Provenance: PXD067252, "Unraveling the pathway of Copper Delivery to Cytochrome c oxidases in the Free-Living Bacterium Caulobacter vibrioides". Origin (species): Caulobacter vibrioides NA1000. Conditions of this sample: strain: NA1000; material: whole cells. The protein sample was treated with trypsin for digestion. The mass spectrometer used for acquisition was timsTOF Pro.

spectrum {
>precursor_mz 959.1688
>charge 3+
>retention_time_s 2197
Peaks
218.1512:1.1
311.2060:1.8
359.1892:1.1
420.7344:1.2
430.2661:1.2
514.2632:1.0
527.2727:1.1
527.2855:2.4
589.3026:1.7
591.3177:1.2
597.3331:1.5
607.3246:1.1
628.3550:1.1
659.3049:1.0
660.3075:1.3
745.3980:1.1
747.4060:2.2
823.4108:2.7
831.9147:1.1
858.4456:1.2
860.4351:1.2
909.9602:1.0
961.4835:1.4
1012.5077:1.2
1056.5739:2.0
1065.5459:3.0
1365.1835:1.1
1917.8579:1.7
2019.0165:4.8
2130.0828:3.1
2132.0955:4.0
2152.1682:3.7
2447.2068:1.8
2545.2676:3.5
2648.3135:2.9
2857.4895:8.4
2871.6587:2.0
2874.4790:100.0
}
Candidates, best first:
* KVTTNAEIAQVGTISANGDKEVGEMIAK as its M+1 isotope (confidence 0.80)
* KVTTNAEIAQ(deam)VGTISANGDKEVGEMIAK (confidence 0.05)
Protein match: Chaperonin GroEL (groEL, B8H163) | Location: 137-164 | Taxon: Caulobacter vibrioides | Neutral mass: 2874.485 Da (M+1 peak)
Labelled peaks, taking the likeliest candidate: 2874.4790 (precursor); 823.4108 (y_16-NH3++); 527.2855 (b_5-NH3); 747.4060 (y_7); 1056.5739 (b_10); 311.2060 (b_3-H2O); 597.3331 (b_6-H2O); 860.4351 (y_17++); 858.4456 (y_8-H2O); 430.2661 (b_4); 591.3177 (y_5); 420.7344 (b_8-NH3++); 218.1512 (y_2); 1365.1835 (y_27-NH3++); 831.9147 (y_16++); 909.9602 (y_18++)